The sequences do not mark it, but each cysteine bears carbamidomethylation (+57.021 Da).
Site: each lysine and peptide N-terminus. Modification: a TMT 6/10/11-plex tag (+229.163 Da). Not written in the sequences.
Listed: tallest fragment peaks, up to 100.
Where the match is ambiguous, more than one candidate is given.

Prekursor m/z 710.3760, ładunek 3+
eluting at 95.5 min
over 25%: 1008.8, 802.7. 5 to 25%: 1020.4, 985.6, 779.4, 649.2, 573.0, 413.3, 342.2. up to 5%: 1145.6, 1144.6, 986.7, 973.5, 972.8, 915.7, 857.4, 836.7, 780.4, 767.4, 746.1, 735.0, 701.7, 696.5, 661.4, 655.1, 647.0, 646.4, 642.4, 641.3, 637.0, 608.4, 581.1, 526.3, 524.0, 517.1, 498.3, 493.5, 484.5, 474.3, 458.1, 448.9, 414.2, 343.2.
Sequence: SSVGTPVGAPLS(ph)PVLDPAR 90%
PTMs: phosphorylation on S12
Calculated monoisotopic mass: 2128.1132 Da
Precursor error: -3.3 ppm
Bond coverage: 4 of 18
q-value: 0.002
Residues whose order the peaks leave open: S1-T5, P6-V7, G8-A9, P10-S12, P13-R19
Fragment annotation: 493.5 -> b(9)++, 573.0 -> y(10)++, 637.0 -> y(12)++, 661.4 -> b(5), 767.4 -> y(7), 985.6 -> b(9), 986.7 -> b(9) iso1, 1144.6 -> y(10), 1145.6 -> y(10) iso1

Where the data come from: Sample organism: Homo sapiens. Sample details: strain: HEK293T; material: cells; extract: phosphopeptide enrichment (Fe-NTA); fraction: 5. Protein cleavage by trypsin. How were the spectra acquired? On Orbitrap Fusion Lumos, using CID. The fragment scans are low resolution (about ±0.5 m/z).